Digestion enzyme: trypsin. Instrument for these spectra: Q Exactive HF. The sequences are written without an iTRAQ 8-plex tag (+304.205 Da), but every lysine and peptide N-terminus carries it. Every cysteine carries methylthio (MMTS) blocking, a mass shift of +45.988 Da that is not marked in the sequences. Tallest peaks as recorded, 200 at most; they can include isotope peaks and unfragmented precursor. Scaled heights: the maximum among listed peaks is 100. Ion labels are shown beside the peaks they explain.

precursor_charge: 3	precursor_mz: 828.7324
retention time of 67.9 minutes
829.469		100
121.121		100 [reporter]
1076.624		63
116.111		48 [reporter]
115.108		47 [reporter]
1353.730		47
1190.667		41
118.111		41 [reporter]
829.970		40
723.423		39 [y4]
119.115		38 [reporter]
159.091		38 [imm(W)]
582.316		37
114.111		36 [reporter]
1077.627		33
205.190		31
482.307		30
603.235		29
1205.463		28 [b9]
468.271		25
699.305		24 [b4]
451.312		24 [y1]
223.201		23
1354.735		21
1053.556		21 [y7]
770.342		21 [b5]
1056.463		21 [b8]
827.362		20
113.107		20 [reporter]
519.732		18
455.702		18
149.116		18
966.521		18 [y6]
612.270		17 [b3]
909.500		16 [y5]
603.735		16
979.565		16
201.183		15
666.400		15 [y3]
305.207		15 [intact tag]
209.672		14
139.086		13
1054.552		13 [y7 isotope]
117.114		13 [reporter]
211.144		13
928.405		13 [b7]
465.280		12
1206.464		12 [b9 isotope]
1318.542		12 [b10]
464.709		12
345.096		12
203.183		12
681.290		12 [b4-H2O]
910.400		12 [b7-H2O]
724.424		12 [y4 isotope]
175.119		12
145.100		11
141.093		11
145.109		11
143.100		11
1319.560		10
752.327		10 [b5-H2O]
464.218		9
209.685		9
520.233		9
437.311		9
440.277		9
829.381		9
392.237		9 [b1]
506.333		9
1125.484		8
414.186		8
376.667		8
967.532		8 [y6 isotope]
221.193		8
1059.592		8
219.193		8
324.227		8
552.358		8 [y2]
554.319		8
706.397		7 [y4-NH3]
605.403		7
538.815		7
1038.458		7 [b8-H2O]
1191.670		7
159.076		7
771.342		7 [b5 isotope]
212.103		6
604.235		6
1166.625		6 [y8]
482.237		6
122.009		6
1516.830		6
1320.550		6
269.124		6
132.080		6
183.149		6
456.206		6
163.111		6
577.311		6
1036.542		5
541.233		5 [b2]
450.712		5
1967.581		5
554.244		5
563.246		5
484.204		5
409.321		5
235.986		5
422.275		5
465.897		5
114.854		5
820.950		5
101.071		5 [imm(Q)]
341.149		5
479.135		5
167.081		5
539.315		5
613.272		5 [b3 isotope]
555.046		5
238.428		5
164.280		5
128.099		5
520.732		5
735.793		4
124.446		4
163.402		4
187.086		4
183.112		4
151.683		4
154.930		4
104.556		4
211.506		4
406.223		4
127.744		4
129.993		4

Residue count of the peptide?
Its length is 18 residues.

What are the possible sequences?
SCASAGTQCLISGWGNTK
How sure: confident, 99%

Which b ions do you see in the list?
b1, b2, b3, b4, b5, b7, b8, b9 and b10.

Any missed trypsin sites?
No site was missed.